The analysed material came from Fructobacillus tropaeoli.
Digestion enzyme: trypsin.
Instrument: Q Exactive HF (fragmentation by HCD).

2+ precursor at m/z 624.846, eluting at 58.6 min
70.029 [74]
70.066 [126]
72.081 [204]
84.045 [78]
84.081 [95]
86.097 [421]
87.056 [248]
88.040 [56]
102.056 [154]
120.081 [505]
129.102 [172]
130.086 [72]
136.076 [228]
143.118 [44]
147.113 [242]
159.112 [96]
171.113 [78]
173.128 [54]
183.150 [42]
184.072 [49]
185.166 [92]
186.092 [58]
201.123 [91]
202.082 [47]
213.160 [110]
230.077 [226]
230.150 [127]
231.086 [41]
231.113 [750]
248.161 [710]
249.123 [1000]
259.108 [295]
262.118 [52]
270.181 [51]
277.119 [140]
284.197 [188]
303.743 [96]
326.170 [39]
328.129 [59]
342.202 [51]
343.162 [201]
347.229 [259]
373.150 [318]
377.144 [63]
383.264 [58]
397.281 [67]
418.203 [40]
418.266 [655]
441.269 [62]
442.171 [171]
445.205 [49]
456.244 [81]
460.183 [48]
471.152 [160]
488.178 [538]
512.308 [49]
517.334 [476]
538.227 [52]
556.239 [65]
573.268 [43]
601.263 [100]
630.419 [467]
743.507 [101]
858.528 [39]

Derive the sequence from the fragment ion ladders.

The precursor sits at m/z 624.846 with charge 2+, so the neutral mass is 1247.677 Da.

The y series goes from the C-terminus, and its starting value is water plus a proton (19.018):
y1 147.113: +128.095 = K
y2 248.161: +101.048 = T
y3 347.229: +99.068 = V
y4 418.266: +71.037 = A
y5 517.334: +99.068 = V
y6 630.419: +113.085 = L/I
y7 743.507: +113.088 = L/I
y8 858.528: +115.021 = D
Beyond the last y ion, up to the whole peptide (MH+): 390.16 = a stretch that the mass alone does not identify

So far the sequence reads (390.16 Da)DLLVAVTK, with masses in place of the unread parts. L = Leu or Ile.

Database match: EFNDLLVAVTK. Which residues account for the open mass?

Gap 390.16 -> EFN (390.154)
The peptide's calculated mass is 1247.676 Da.

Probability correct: 0.99
Explained peaks:
249.123	a2
248.161	y2
418.266	y4
488.178	b4-H2O
120.081	F immonium
517.334	y5
630.419	y6
86.097	L/I immonium
373.150	b3-H2O
259.108	b2-H2O
347.229	y3
87.056	N immonium
147.113	y1
230.077	internal-ND
72.081	V immonium
343.162	internal-NDL
284.197	internal-LVA
129.102	y1-H2O
102.056	a1
277.119	b2
230.150	y2-H2O
213.160	internal-LV
743.507	y7
601.263	b5-H2O
84.081	K-NH3 immonium
185.166	internal-LV-CO
201.123	internal-VT
456.244	internal-NDLL
171.113	internal-VA
84.045	E-H2O immonium
130.086	y1-NH3
397.281	internal-LLVA
377.144	internal-FND
441.269	internal-DLLV
383.264	internal-LVAV
88.040	D immonium
173.128	internal-VT-CO
262.118	internal-FN
270.181	internal-VAV
342.202	internal-DLL
202.082	internal-ND-CO
143.118	internal-VA-CO
858.528	y8